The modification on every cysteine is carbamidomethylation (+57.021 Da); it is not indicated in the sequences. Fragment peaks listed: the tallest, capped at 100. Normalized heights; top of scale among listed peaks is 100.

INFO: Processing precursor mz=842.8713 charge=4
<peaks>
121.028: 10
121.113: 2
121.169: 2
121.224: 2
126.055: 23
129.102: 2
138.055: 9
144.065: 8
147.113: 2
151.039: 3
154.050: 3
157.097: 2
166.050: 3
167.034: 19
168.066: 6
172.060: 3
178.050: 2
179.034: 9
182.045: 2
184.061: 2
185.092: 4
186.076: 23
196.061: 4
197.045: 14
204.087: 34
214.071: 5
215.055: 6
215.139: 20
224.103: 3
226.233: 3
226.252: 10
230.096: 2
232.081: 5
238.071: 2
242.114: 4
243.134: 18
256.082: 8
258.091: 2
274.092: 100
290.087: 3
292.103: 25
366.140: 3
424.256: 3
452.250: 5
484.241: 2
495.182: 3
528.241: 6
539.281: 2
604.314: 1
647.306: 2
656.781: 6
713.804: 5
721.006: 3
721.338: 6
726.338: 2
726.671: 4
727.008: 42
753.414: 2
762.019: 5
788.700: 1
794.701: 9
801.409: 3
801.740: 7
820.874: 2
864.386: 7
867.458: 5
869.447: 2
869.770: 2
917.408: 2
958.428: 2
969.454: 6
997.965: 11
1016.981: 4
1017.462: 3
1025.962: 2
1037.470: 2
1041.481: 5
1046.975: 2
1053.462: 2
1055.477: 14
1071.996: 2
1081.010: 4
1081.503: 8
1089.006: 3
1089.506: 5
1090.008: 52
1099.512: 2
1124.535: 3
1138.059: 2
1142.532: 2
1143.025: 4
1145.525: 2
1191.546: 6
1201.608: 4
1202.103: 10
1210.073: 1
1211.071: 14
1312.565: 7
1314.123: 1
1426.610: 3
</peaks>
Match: LEPSGPISTINPCPPCKECHK with O-linked sugar of composition HexNAc1Hex1NeuAc2 (+947.323 Da) (unlocalised)
ID confidence: 90%
Close rivals: none found
Measured neutral mass: 3367.456 Da
Identified fragments: y1-H2O+ = 129.10, oxonium HexNAc fragment = 138.06, oxonium HexNAc fragment = 144.07, y1+ = 147.11, int PS-CO = 157.10, oxonium HexNAc-2H2O = 168.07, int PS = 185.09, oxonium HexNAc-H2O = 186.08, oxonium HexNAc = 204.09, a2+ = 215.14, int PSG-H2O = 224.10, int PC-CO = 230.10, int PSG = 242.11, b2+ = 243.13, int PC = 258.09, oxonium NeuAc-H2O = 274.09, oxonium NeuAc = 292.10, oxonium HexHexNAc = 366.14, int PSGPI = 452.25, b5+ = 484.24, y8++ = 528.24, int PSGPIS = 539.28, y10++ = 656.78, y11++ = 713.80, y19+++ = 727.01, y13++ = 820.87, y14++ = 864.39, y7+ = 958.43, y16++ = 969.45, y17++ = 997.97, y8-H2O+ = 1037.47, y18++ = 1041.48, y8+ = 1055.48, y19-H2O++ = 1081.01, y19-NH3++ = 1081.50, y19++ = 1090.01, y20-H2O++ = 1145.53, Y0++ = 1211.07, y10+ = 1312.57, y11+ = 1426.61

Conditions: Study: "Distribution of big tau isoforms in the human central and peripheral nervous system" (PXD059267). The sample comes from Homo sapiens. The sample: material: spinal cord. enzyme=trypsin. Setup: Orbitrap Exploris 480, HCD.